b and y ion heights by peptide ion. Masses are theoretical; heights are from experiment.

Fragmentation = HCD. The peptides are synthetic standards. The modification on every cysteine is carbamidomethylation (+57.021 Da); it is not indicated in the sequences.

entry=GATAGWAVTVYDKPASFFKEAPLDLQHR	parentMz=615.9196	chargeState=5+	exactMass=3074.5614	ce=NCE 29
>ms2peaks
129.07 28% b2,
175.12 25% y1,
220.62 3% y3^2+,
230.11 63% b3,
277.16 34% y4^2+,
301.15 11% b4,
312.18 29% y2,
334.68 8% y5^2+,
358.17 10% b5,
439.75 40% y7^2+,
440.24 50% y3,
475.26 14% y8^2+,
539.79 8% y9^2+,
553.32 39% y4,
585.98 20% y15^3+,
628.68 21% y16^3+,
667.02 21% y17^3+,
668.35 43% y5,
677.37 14% y11^2+,
709.36 6% b14^2+,
721.37 76% y18^3+,
754.40 42% y19^3+,
788.08 87% y20^3+,
794.42 20% y13^2+,
821.10 53% y21^3+,
844.78 80% y22^3+,
878.46 100% y15^2+,
878.48 100% y7,
906.81 8% y23^3+,
925.81 11% y24^3+,
942.51 10% y16^2+,
949.49 22% y25^3+,
949.52 22% y8,
1000.02 10% y17^2+,
1078.56 11% y9,
1081.56 27% y18^2+

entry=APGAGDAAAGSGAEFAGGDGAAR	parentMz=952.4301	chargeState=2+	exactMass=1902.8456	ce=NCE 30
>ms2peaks
169.10 13% b2,
175.12 10% y1,
226.12 27% b3,
246.16 3% y2,
297.16 13% b4,
354.18 4% b5,
374.21 100% y4,
469.20 27% b6,
489.24 9% y5,
540.24 23% b7,
546.26 8% y6,
603.28 27% y7,
611.28 25% b8,
674.32 19% y8,
682.32 13% b9,
739.34 3% b10,
821.39 22% y9,
826.37 3% b11,
916.91 22% y22^2+,
950.43 13% y10,
1078.49 27% y12,
1083.47 4% b14,
1165.52 16% y13,
1222.54 58% y14,
1293.58 45% y15,
1364.62 36% y16,
1435.66 13% y17,
1550.68 4% y18,
1607.70 11% y19,
1735.76 5% y21

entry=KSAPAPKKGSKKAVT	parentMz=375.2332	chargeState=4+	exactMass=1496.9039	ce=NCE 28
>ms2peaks
120.07 82% y1,
287.17 25% b3,
348.56 36% y10^3+,
384.22 20% b4,
404.59 84% y12^3+,
404.76 5% b8^2+,
409.76 7% y8^2+,
427.27 9% b13^3+,
428.27 13% y13^3+,
433.27 5% b9^2+,
455.26 7% b5,
457.28 23% y14^3+,
460.29 26% b14^3+,
473.81 15% y9^2+,
522.33 100% y10^2+,
557.85 24% y11^2+,
606.38 75% y12^2+,
690.41 8% y7,
818.51 7% y8

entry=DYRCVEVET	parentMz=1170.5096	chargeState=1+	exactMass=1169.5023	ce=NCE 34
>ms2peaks
249.11 1% y2,
279.10 7% b2,
435.20 22% b3,
595.23 7% b4,
694.30 3% b5,
736.32 1% y6,
823.34 24% b6,
892.42 4% y7,
922.41 5% b7,
1051.45 21% b8,
1055.48 100% y8

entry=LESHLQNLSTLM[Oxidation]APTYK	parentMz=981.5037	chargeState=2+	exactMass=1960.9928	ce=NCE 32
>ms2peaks
147.11 10% y1,
243.13 5% b2,
310.18 30% y2,
330.17 2% b3,
411.22 7% y3,
467.22 57% b4,
508.28 100% y4,
562.29 8% b10^2+,
579.31 37% y5,
580.31 68% b5,
692.35 3% b12^2+,
708.37 29% b6,
726.35 18% y6,
816.92 19% y14^2+,
822.41 24% b7,
826.92 2% b15^2+,
839.43 11% y7,
860.44 30% y15^2+,
935.49 28% b8,
940.48 14% y8,
1022.53 10% b9,
1027.51 35% y9,
1123.57 7% b10,
1140.60 13% y10,
1236.66 9% b11,
1254.64 25% y11,
1382.70 22% y12,
1383.69 25% b12,
1454.73 12% b13,
1495.78 11% y13

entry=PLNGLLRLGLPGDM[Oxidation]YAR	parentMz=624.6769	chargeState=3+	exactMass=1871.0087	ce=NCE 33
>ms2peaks
175.12 28% y1,
211.14 35% b2,
325.19 7% b3,
409.22 5% y3,
413.18 23% y7^2+,
467.80 7% b9^2+,
556.25 10% y4,
632.83 4% y11^2+,
689.37 11% y12^2+,
728.30 7% y6,
774.42 22% y14^2+,
813.94 5% b15^2+,
825.36 17% y7,
831.44 100% y15^2+,
887.99 41% y16^2+,
934.58 8% b9,
1047.67 13% b10

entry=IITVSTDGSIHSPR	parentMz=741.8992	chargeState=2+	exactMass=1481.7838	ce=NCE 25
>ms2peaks
227.18 26% b2,
272.17 12% y2,
328.22 28% b3,
359.20 20% y3,
427.29 5% b4,
496.26 11% y4,
528.76 16% y10^2+,
578.29 16% y11^2+,
609.35 8% y5,
628.82 100% y12^2+,
685.36 18% y13^2+,
730.40 8% b7,
753.40 28% y7,
868.43 15% y8,
969.47 25% y9,
1056.51 63% y10,
1124.59 12% b11,
1155.58 15% y11,
1211.63 8% b12,
1256.62 48% y12

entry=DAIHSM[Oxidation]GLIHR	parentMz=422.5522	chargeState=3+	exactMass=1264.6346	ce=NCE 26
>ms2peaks
156.59 6% y2^2+,
175.12 31% y1,
187.07 24% b2,
213.13 12% y3^2+,
269.68 3% y4^2+,
298.19 5% y5^2+,
300.16 3% b3,
312.18 58% y2,
336.14 4% b6^2+,
364.66 4% b7^2+,
371.71 2% y6^2+,
415.22 23% y7^2+,
421.20 4% b8^2+,
425.26 98% y3,
437.21 8% b4,
483.75 100% y8^2+,
524.25 3% b5,
538.35 7% y4,
540.29 62% y9^2+,
575.81 11% y10^2+,
595.37 26% y5,
671.28 5% b6,
728.30 44% b7,
742.40 4% y6,
829.43 16% y7,
841.39 17% b8,
954.47 3% b9

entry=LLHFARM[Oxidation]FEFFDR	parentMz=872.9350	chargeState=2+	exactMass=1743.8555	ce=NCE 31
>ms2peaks
175.12 100% y1,
290.15 6% y2,
364.23 23% b3,
437.21 5% y3,
511.30 8% b4,
582.34 6% b5,
584.28 36% y4,
654.83 4% b10^2+,
728.37 5% b11^2+,
738.44 8% b6,
759.85 7% y11^2+,
860.39 6% y6,
1007.43 4% y7,
1161.59 13% b9,
1570.75 17% b12

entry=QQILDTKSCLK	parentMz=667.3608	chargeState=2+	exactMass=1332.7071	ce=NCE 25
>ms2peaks
147.11 25% y1,
257.12 49% b2,
370.21 12% b3,
507.26 24% y4,
539.30 35% y9^2+,
603.33 10% y10^2+,
736.40 55% y6,
851.43 82% y7,
964.51 99% y8,
1077.60 100% y9

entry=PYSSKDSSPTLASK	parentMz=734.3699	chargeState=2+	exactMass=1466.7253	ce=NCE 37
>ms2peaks
147.11 50% y1,
234.14 100% y2,
261.12 85% b2,
305.18 82% y3,
348.16 45% b3,
418.27 26% y4,
435.19 10% b4,
517.28 5% y10^2+,
519.31 4% y5,
525.74 11% b10^2+,
560.80 11% y11^2+,
563.28 16% b5,
582.28 10% b11^2+,
604.31 29% y12^2+,
616.37 79% y6,
661.32 3% b13^2+,
678.31 14% b6,
685.84 30% y13^2+,
703.40 25% y7,
765.34 9% b7,
790.43 47% y8,
852.37 25% b8,
905.46 96% y9,
1033.55 33% y10,
1050.47 18% b10,
1120.58 32% y11,
1163.56 10% b11,
1207.62 70% y12,
1234.59 6% b12,
1370.68 16% y13

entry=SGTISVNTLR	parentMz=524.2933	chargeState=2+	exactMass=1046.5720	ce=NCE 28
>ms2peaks
145.06 3% b2,
175.12 4% y1,
246.11 28% b3,
288.20 2% y2,
301.68 1% y5^2+,
345.20 1% y6^2+,
359.19 4% b4,
389.25 3% y3,
401.74 5% y7^2+,
446.22 2% b5,
452.27 2% y8^2+,
480.78 1% y9^2+,
503.29 21% y4,
545.29 1% b6,
602.36 21% y5,
689.39 100% y6,
760.38 1% b8,
802.48 19% y7,
903.53 2% y8,
960.55 1% y9

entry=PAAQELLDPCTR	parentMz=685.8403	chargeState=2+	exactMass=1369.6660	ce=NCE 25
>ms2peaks
169.10 17% b2,
175.12 2% y1,
240.13 16% b3,
276.17 1% y2,
368.19 19% b4,
497.24 18% b5,
533.25 100% y4,
566.28 2% y9^2+,
601.80 3% y10^2+,
610.32 22% b6,
637.31 1% y11^2+,
648.28 37% y5,
723.40 17% b7,
761.36 33% y6,
838.43 47% b8,
874.45 30% y7,
1003.49 31% y8,
1131.55 17% y9,
1202.58 23% y10,
1273.62 8% y11